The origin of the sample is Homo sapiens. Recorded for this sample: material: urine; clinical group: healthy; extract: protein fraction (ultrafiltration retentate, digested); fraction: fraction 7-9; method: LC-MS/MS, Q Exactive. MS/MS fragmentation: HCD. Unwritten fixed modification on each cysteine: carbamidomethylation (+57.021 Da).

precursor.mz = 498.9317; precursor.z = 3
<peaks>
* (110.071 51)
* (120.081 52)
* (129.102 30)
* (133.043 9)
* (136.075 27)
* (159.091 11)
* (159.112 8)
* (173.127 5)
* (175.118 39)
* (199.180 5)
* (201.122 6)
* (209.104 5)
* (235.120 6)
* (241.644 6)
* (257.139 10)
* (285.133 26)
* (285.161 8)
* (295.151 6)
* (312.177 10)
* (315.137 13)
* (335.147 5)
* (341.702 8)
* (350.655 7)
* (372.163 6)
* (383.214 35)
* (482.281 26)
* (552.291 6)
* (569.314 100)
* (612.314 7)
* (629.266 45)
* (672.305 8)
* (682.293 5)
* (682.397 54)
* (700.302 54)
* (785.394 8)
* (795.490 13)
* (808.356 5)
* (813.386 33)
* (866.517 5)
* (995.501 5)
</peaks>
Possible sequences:
- HFSQEALLSVAHR [secure]
PTMs: none
Monoisotopic mass: 1493.7739 Da
Share of listed intensity explained: 83%
Taxon: Homo sapiens
Stretches of unproven order: H1-F2, Q4-E5
Identified fragments:
110.07: immonium H
120.08: immonium F
173.13: int LS-CO
175.12: y1
201.12: int LS
209.10: int AH
241.64: y4^2
257.14: a2
285.13: b2
285.16: y5^2
295.15: y2-NH3
312.18: y2
315.14: b5^2
341.70: y6^2
350.66: b6^2
372.16: b3
383.21: y3
482.28: y4
552.29: y5-NH3
569.31: y5
629.27: b5
672.31: a6
682.29: b6-H2O
682.40: y6
700.30: b6
785.39: a7
813.39: b7
866.52: y8